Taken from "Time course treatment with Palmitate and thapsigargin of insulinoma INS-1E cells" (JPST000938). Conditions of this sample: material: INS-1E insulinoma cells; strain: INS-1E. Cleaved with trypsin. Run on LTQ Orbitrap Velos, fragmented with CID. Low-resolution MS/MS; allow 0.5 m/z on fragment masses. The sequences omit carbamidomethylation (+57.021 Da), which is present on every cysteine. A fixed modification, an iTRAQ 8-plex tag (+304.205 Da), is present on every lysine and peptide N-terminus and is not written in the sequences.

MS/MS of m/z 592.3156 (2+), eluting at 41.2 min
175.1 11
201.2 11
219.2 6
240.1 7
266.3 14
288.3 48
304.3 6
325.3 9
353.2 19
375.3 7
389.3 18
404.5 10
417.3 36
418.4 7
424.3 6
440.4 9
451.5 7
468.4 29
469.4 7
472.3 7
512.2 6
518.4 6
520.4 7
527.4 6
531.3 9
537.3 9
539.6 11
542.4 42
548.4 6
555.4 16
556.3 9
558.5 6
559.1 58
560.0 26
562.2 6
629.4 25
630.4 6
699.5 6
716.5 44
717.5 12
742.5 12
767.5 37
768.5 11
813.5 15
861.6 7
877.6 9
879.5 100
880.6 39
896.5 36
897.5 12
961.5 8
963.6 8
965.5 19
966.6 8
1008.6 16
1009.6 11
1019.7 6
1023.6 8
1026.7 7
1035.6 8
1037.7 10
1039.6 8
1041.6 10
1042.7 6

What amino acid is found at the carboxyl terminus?
Arginine, i.e. R.

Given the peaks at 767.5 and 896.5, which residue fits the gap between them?
A gap of 129.0 fits glutamate (E), residue mass 129.0.

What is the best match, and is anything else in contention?
YSPDELR
Assignment confidence: 0.99

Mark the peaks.
y1 = 175.1, y2 = 288.3, y3 = 417.3, y3+i = 418.4, a1 = 440.4, b1 = 468.4, b1+i = 469.4, a2 = 527.4, b2-H2O = 537.3, b2 = 555.4, y5 = 629.4, y5+i = 630.4, y6-NH3 = 699.5, y6 = 716.5, y6+i = 717.5, b4 = 767.5, b4+i = 768.5, b5 = 896.5, b5+i = 897.5